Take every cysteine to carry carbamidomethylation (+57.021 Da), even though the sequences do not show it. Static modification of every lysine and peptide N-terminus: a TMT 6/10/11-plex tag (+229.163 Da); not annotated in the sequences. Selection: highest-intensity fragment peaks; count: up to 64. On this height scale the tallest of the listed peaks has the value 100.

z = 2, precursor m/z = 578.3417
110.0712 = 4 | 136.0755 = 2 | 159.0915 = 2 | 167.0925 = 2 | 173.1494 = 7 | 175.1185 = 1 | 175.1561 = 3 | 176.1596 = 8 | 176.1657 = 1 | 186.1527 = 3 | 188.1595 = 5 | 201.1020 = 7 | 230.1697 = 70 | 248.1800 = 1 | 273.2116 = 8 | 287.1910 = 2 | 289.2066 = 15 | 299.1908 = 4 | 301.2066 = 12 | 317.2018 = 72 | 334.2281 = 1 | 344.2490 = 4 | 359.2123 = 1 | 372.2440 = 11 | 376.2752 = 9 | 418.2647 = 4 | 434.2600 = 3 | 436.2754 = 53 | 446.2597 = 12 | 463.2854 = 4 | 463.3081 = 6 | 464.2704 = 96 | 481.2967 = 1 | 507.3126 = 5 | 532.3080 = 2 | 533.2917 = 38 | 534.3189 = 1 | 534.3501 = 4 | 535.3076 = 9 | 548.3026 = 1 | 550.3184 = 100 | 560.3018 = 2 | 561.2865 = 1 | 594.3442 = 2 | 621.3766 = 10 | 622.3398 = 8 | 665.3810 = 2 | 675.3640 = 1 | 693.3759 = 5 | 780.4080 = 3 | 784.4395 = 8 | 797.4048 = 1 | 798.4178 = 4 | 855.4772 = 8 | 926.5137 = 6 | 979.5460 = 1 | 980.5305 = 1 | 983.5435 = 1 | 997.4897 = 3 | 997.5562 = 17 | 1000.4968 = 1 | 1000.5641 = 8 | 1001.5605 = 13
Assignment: AAYSASK (99%)
Calculated monoisotopic mass: 1154.6701 Da
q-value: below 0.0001
Observed mass: 1154.669 Da
Ion assignments: 376.2752 = y1; 463.3081 = y2; 534.3501 = y3; 621.3766 = y4; 784.4395 = y5; 855.4772 = y6; 301.2066 = b1; 372.2440 = b2; 535.3076 = b3; 622.3398 = b4; 693.3759 = b5; 780.4080 = b6; 675.3640 = b5-H2O; 273.2116 = a1; 344.2490 = a2; 507.3126 = a3; 594.3442 = a4; 665.3810 = a5; 136.0755 = imm(Y); 230.1697 = cleaved tag

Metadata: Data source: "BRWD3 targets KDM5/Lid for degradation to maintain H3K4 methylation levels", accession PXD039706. Taxonomy: Drosophila melanogaster. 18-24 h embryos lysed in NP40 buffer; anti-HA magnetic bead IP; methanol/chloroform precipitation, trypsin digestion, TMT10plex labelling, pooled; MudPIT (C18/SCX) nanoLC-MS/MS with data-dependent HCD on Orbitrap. The sample: material: embryos; time: 18-24 h after egg laying; extract: anti-HA immunoprecipitation; mixed conditions: BRWD3-HA IP and Oregon-R control IP, 3 replicates each. Proteins were cut into peptides with trypsin. Recorded with HCD fragmentation (instrument: Orbitrap Fusion).